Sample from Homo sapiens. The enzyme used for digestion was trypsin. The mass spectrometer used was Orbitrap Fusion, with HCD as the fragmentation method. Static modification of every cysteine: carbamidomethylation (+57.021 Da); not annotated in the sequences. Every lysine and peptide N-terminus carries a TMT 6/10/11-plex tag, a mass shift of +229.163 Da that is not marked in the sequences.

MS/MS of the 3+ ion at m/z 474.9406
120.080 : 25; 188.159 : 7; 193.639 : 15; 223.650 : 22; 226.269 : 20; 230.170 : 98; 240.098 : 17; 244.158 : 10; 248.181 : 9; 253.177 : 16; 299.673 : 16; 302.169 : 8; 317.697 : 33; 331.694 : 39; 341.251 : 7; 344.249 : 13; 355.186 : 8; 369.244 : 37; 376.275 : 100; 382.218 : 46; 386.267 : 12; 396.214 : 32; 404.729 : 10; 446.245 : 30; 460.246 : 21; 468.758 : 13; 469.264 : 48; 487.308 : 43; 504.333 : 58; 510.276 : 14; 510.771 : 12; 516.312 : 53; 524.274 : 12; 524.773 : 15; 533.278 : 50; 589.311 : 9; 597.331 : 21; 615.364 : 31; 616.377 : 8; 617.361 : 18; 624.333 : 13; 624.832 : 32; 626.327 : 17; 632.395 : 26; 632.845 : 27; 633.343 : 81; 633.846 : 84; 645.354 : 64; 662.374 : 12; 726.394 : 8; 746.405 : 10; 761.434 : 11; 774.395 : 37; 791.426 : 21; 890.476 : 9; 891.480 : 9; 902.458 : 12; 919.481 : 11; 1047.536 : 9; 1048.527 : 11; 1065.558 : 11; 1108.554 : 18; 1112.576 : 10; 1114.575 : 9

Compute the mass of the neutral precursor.
Using (m/z − 1.00728) × 3, the mass is 1421.800 Da.

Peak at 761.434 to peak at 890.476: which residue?
They sit 129.042 apart, and that matches glutamate (E) (residue mass 129.043).

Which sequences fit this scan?
RFEEQQK - 99%

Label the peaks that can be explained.
120.080 (Imm-F), 193.639 (b1²⁺), 230.170 (intact tag), 244.158 (y2-NH3²⁺), 331.694 (b3²⁺), 376.275 (y1), 386.267 (b1), 396.214 (b4²⁺), 460.246 (b5²⁺), 469.264 (precursor-NH3³⁺), 487.308 (y2-NH3), 504.333 (y2), 510.276 (y6-H2O²⁺), 516.312 (b2-NH3), 524.274 (b6²⁺), 524.773 (b6²⁺ 13C), 615.364 (y3-NH3), 632.395 (y3), 645.354 (b3-NH3), 662.374 (b3), 761.434 (y4), 774.395 (b4-NH3), 791.426 (b4), 890.476 (y5), 891.480 (y5 13C), 902.458 (b5-NH3), 919.481 (b5), 1047.536 (b6)

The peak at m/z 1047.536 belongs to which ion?
Assignment for m/z 1047.536: b6, i.e. the first 6 residues (RFEEQQ), charge 1+.